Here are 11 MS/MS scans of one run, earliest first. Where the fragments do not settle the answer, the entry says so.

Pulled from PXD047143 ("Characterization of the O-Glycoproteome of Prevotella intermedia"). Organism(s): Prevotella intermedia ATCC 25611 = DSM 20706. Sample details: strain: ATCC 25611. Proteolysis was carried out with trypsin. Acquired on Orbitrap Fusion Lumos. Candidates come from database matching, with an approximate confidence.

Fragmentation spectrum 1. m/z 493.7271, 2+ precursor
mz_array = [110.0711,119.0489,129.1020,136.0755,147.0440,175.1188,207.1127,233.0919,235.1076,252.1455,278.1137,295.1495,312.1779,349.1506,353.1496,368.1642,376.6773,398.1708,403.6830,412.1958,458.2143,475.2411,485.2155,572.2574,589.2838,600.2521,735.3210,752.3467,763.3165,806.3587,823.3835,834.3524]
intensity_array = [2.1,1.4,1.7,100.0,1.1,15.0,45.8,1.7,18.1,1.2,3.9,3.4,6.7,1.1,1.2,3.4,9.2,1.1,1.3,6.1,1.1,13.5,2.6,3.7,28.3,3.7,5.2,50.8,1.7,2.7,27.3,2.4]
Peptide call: YAYNYHR
Match confidence: high, 99%
PTMs: none
Calculated monoisotopic mass: 985.4406 Da
Share of listed intensity explained: 95%
Precursor neutral mass: 985.440 Da
Stretches of unproven order: none
What each peak is: {"y1": 175.1188, "y2": 312.1779, "y3": 475.2411, "y4": 589.2838, "y5": 752.3467, "y5++": 376.6773, "y6": 823.3835, "y6++": 412.1958, "b2": 235.1076, "b3": 398.1708, "y3-NH3": 458.2143, "y4-NH3": 572.2574, "y5-NH3": 735.3210, "y5-NH3++": 368.1642, "y6-NH3": 806.3587, "y6-NH3++": 403.6830, "a2": 207.1127, "precursor-NH3++": 485.2155, "int. YN": 278.1137, "int. AYN": 349.1506, "H immonium": 110.0711, "Y immonium": 136.0755}

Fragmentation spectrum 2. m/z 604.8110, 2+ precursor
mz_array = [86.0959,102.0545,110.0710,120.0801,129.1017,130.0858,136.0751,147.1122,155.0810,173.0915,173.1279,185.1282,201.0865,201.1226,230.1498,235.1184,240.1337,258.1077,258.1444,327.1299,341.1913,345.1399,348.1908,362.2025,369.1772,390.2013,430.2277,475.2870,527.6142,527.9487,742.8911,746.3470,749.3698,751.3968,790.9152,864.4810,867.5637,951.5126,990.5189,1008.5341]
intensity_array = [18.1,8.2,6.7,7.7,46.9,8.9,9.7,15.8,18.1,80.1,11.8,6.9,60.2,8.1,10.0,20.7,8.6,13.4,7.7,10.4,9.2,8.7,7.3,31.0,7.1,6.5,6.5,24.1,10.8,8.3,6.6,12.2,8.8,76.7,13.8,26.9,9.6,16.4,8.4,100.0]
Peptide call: AEGSLFELSQK
Match confidence: high, 99%
PTMs: none
Calculated monoisotopic mass: 1207.6085 Da
Share of listed intensity explained: 78%
Precursor neutral mass: 1207.607 Da
Stretches of unproven order: A1-E2, F6-E7, S9-Q10
What each peak is: {"y1": 147.1122, "y3": 362.2025, "y4": 475.2870, "y6": 751.3968, "y7": 864.4810, "y8": 951.5126, "y9": 1008.5341, "b2": 201.0865, "b3": 258.1077, "b4": 345.1399, "y1-H2O": 129.1017, "y1-NH3": 130.0858, "y2-NH3": 258.1444, "y9-H2O": 990.5189, "b4-H2O": 327.1299, "a2": 173.0915, "int. SL-CO": 173.1279, "int. SL": 201.1226, "int. SLF": 348.1908, "int. LFE": 390.2013, "L/I immonium": 86.0959, "E immonium": 102.0545, "F immonium": 120.0801}

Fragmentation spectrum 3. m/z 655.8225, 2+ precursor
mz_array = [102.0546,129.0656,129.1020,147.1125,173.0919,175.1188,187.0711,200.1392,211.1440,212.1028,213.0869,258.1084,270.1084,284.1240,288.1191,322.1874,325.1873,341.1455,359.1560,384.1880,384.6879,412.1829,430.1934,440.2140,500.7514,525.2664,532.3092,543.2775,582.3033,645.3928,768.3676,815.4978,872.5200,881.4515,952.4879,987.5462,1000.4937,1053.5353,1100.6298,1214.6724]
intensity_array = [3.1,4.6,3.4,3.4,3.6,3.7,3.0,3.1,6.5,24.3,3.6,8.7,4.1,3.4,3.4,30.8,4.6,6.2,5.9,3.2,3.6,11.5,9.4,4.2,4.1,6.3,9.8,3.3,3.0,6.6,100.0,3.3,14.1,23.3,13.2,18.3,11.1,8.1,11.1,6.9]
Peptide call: AGETALPYADFR
Match confidence: high, 99%
PTMs: none
Calculated monoisotopic mass: 1309.6303 Da
Share of listed intensity explained: 65%
Taxon: Prevotella intermedia
Precursor neutral mass: 1309.630 Da
Stretches of unproven order: A1-G2, P7-D10
What each peak is: {"y1": 175.1188, "y2": 322.1874, "y6": 768.3676, "y6++": 384.6879, "y7": 881.4515, "y8": 952.4879, "y9": 1053.5353, "b2": 129.0656, "b3": 258.1084, "b4": 359.1560, "b5": 430.1934, "b6": 543.2775, "b4-H2O": 341.1455, "b5-H2O": 412.1829, "b6-H2O": 525.2664, "int. TA": 173.0919, "int. GE": 187.0711, "int. LP": 211.1440, "int. GET-H2O": 270.1084, "int. GET": 288.1191, "E immonium": 102.0546}

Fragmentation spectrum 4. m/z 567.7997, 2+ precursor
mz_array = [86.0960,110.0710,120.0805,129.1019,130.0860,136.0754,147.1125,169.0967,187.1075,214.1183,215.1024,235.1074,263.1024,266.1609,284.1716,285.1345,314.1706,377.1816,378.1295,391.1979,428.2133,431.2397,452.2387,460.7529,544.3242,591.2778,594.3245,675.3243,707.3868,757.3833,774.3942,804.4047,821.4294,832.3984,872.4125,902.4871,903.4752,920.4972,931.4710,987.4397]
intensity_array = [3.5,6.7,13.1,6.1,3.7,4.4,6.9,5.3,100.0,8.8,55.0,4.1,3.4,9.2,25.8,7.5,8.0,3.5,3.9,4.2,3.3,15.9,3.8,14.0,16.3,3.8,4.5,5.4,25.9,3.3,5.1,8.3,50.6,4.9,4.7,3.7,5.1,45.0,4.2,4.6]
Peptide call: DVVNYLFHK
Match confidence: high, 99%
PTMs: none
Calculated monoisotopic mass: 1133.5869 Da
Share of listed intensity explained: 89%
Taxon: Prevotella intermedia
Precursor neutral mass: 1133.585 Da
Stretches of unproven order: D1-V2
What each peak is: {"y1": 147.1125, "y2": 284.1716, "y3": 431.2397, "y4": 544.3242, "y5": 707.3868, "y6": 821.4294, "y7": 920.4972, "y7++": 460.7529, "b2": 215.1024, "b3": 314.1706, "b4": 428.2133, "b5": 591.2778, "y1-H2O": 129.1019, "y1-NH3": 130.0860, "y2-H2O": 266.1609, "y6-NH3": 804.4047, "y7-NH3": 903.4752, "y7-NH3++": 452.2387, "a2": 187.1075, "int. VN": 214.1183, "int. FH": 285.1345, "int. VNY": 377.1816, "int. NYL": 391.1979, "L/I immonium": 86.0960, "H immonium": 110.0710, "F immonium": 120.0805, "Y immonium": 136.0754}

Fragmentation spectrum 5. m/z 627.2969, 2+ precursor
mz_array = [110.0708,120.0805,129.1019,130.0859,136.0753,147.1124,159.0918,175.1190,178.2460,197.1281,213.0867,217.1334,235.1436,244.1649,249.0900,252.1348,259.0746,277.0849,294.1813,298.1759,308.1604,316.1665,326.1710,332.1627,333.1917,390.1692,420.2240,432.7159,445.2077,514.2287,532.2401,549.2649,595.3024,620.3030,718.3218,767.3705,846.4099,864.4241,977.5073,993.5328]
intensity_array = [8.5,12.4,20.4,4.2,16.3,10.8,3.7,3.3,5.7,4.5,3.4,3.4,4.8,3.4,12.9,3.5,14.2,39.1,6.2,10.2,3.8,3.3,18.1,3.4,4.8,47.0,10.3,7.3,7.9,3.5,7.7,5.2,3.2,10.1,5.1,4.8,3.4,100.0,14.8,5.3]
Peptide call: M[Oxidation]EIPFAESWK
Match confidence: high, 99%
PTMs: oxidation on M1
Calculated monoisotopic mass: 1252.5798 Da
Share of listed intensity explained: 81%
Precursor neutral mass: 1252.579 Da
Stretches of unproven order: M1-E2
What each peak is: {"y1": 147.1124, "y2": 333.1917, "y3": 420.2240, "y4": 549.2649, "y5": 620.3030, "y6": 767.3705, "y7": 864.4241, "y7++": 432.7159, "y8": 977.5073, "b2": 277.0849, "b3": 390.1692, "y1-H2O": 129.1019, "y1-NH3": 130.0859, "y2-NH3": 316.1665, "y4-NH3": 532.2401, "y7-H2O": 846.4099, "b2-CH4SO": 213.0867, "b2-H2O": 259.0746, "b3-CH4SO": 326.1710, "a2": 249.0900, "int. PFAE": 445.2077, "int. PFAESW": 718.3218, "F immonium": 120.0805, "W immonium": 159.0918}

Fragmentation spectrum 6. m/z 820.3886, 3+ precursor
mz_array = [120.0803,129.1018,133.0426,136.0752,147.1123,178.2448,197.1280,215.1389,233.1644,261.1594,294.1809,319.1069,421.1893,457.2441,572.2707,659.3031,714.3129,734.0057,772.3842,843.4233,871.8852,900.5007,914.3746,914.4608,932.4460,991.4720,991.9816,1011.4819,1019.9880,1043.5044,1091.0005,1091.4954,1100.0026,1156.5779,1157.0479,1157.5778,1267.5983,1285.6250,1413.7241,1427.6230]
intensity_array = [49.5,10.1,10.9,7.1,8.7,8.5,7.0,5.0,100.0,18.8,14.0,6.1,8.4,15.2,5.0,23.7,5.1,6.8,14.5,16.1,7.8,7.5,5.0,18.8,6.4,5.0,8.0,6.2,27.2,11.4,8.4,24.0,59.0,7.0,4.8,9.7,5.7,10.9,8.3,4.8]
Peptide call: FIC[Carbamidomethyl]GTQDSHKELEAAISDYFK
Match confidence: high, 99%
PTMs: carbamidomethylation on C3
Calculated monoisotopic mass: 2458.1475 Da
Share of listed intensity explained: 88%
Taxon: Prevotella intermedia
Precursor neutral mass: 2458.144 Da
Stretches of unproven order: F1-I2, T5-H9
What each peak is: {"y1": 147.1123, "y2": 294.1809, "y3": 457.2441, "y4": 572.2707, "y5": 659.3031, "y6": 772.3842, "y7": 843.4233, "y8": 914.4608, "y9": 1043.5044, "y10": 1156.5779, "y11": 1285.6250, "y12": 1413.7241, "y17++": 991.4720, "y18++": 1019.9880, "y19++": 1100.0026, "b2": 261.1594, "b3": 421.1893, "y1-H2O": 129.1018, "y16-NH3++": 932.4460, "y18-NH3++": 1011.4819, "y19-H2O++": 1091.0005, "y19-NH3++": 1091.4954, "a2": 233.1644, "int. C[Carbamidomethyl]GT": 319.1069, "F immonium": 120.0803, "C(cam) immonium": 133.0426, "Y immonium": 136.0752, "y17++ iso1": 991.9816, "y10 iso1": 1157.5778}

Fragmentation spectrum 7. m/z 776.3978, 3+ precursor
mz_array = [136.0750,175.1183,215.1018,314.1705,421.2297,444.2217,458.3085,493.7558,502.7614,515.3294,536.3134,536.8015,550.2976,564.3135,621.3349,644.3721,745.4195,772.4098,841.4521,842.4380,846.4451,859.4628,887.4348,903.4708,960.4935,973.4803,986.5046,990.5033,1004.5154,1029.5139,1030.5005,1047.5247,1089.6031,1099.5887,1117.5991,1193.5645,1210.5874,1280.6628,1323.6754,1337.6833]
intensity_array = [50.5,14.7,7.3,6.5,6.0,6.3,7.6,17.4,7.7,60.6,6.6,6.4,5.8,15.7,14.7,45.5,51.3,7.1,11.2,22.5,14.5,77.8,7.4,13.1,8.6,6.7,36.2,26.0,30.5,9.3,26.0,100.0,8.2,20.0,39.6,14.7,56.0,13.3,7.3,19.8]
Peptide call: VDVLHGPQGTLYGMNTEGGLIR
Match confidence: high, 99%
PTMs: none
Calculated monoisotopic mass: 2326.1740 Da
Share of listed intensity explained: 95%
Precursor neutral mass: 2326.172 Da
Stretches of unproven order: V1-D2, L4-H5, P7-Q8, G19-I21
What each peak is: {"y1": 175.1183, "y4": 458.3085, "y5": 515.3294, "y6": 644.3721, "y7": 745.4195, "y8": 859.4628, "y9": 990.5033, "y10": 1047.5247, "y11": 1210.5874, "y12": 1323.6754, "b2": 215.1018, "b3": 314.1705, "b5": 564.3135, "b6": 621.3349, "b8": 846.4451, "b9": 903.4708, "b10": 1004.5154, "b10++": 502.7614, "b11": 1117.5991, "b12": 1280.6628, "b13": 1337.6833, "y8-H2O": 841.4521, "y8-NH3": 842.4380, "y8-H2O++": 421.2297, "y9-NH3": 973.4803, "y10-H2O": 1029.5139, "y10-NH3": 1030.5005, "y11-NH3": 1193.5645, "b10-H2O": 986.5046, "b10-H2O++": 493.7558, "b11-H2O": 1099.5887, "b11-H2O++": 550.2976, "a11": 1089.6031, "Y immonium": 136.0750}

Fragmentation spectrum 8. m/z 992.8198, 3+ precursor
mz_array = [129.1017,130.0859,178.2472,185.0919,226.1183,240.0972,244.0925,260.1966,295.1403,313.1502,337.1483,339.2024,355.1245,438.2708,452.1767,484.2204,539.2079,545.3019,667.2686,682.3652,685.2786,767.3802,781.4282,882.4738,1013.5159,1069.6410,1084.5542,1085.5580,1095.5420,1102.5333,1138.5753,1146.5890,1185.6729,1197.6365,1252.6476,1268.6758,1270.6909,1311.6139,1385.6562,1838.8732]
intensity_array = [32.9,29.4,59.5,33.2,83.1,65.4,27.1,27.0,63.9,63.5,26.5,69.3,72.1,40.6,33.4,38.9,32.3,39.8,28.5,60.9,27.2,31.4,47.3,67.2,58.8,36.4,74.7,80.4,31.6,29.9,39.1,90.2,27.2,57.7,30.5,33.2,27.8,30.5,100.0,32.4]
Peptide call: EQDPSQPQLVQSNEQALAMTVHNLGNK
Match confidence: fairly high, 90%
PTMs: none
Calculated monoisotopic mass: 2975.4407 Da
Share of listed intensity explained: 70%
Precursor neutral mass: 2975.438 Da
Stretches of unproven order: E1-Q6, P7-Q15, N23-K27
What each peak is: {"y5": 545.3019, "y6": 682.3652, "y7": 781.4282, "y8": 882.4738, "y9": 1013.5159, "y10": 1084.5542, "y11": 1197.6365, "y12": 1268.6758, "y21++": 1146.5890, "b6": 685.2786, "y1-H2O": 129.1017, "y1-NH3": 130.0859, "b2-H2O": 240.0972, "b3-H2O": 355.1245, "b4-H2O": 452.1767, "b5-H2O": 539.2079, "b6-H2O": 667.2686, "int. PS": 185.0919, "int. QP": 226.1183, "int. QD": 244.0925, "int. PSQ-H2O": 295.1403, "int. PSQ": 313.1502, "int. PQL": 339.2024, "int. PQLV": 438.2708, "y10 iso1": 1085.5580}

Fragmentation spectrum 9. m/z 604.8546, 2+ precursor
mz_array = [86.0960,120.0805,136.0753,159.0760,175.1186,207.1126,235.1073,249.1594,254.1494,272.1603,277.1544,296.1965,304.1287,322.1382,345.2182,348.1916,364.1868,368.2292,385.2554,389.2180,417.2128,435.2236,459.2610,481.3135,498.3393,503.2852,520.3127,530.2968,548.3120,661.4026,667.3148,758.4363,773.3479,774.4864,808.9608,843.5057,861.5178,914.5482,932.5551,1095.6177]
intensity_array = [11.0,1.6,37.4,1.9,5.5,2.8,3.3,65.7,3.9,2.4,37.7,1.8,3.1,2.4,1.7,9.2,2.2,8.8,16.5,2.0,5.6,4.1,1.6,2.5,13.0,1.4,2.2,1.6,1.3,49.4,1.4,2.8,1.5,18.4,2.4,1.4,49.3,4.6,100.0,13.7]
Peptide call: LYASLYLPIR
Match confidence: high, 99%
PTMs: none
Calculated monoisotopic mass: 1207.6965 Da
Share of listed intensity explained: 96%
Precursor neutral mass: 1207.695 Da
Stretches of unproven order: P8-I9
What each peak is: {"y1": 175.1186, "y3": 385.2554, "y4": 498.3393, "y5": 661.4026, "y6": 774.4864, "y7": 861.5178, "y8": 932.5551, "y9": 1095.6177, "b2": 277.1544, "b3": 348.1916, "b4": 435.2236, "b5": 548.3120, "y3-NH3": 368.2292, "y4-NH3": 481.3135, "y7-H2O": 843.5057, "y8-H2O": 914.5482, "b4-H2O": 417.2128, "b5-H2O": 530.2968, "a2": 249.1594, "a5": 520.3127, "int. AS": 159.0760, "int. YA-CO": 207.1126, "int. YA": 235.1073, "int. ASL-H2O": 254.1494, "int. ASL": 272.1603, "int. YAS-H2O": 304.1287, "int. YAS": 322.1382, "int. SLY": 364.1868, "L/I immonium": 86.0960, "Y immonium": 136.0753}

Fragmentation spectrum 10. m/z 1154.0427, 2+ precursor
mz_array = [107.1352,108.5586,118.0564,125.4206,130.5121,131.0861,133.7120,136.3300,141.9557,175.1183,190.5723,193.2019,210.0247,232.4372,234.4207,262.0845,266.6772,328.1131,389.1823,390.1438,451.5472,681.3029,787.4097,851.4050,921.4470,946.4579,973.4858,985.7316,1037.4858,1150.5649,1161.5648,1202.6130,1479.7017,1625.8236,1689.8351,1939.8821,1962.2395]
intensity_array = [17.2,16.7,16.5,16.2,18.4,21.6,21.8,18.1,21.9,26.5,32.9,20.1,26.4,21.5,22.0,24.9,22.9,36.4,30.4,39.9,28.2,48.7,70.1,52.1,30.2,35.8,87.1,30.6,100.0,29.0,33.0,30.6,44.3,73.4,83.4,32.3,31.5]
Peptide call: VNM[Oxidation]GAEPLNNTIWGLNM[Oxidation]SWK
Match confidence: fairly high, 90%
PTMs: oxidation on M3 and oxidation on M17
Calculated monoisotopic mass: 2306.0824 Da
Share of listed intensity explained: 42%
Precursor neutral mass: 2306.071 Da
Stretches of unproven order: V1-E6, P7-L8, N9-T11, G14-L15, N16-K20
What each peak is: {"y5": 681.3029, "y7": 851.4050, "y8": 1037.4858, "y9": 1150.5649, "y12": 1479.7017, "y14": 1689.8351, "y7-CH4SO": 787.4097, "y8-CH4SO": 973.4858, "int. NM[Oxidation]GA": 390.1438}

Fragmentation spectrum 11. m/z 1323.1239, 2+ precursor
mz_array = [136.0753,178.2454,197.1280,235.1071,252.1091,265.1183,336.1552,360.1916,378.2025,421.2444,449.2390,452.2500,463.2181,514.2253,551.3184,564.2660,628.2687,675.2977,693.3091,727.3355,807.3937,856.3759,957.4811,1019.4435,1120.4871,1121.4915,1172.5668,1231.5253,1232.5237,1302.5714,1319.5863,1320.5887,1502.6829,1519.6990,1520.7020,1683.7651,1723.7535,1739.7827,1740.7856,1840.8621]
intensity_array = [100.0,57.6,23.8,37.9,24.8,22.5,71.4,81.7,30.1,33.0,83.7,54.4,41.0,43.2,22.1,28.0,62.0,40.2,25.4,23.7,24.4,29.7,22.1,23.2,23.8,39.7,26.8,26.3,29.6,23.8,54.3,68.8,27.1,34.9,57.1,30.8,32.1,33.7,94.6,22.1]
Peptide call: [Gln->pyro-Glu]-QKSETISTQDMQLNTGWYVFGTK
Match confidence: low, 60%
Precursor neutral mass: 2644.233 Da
What each peak is: {"y4": 452.2500, "y5": 551.3184, "y8": 957.4811, "y10": 1172.5668, "Y immonium": 136.0753}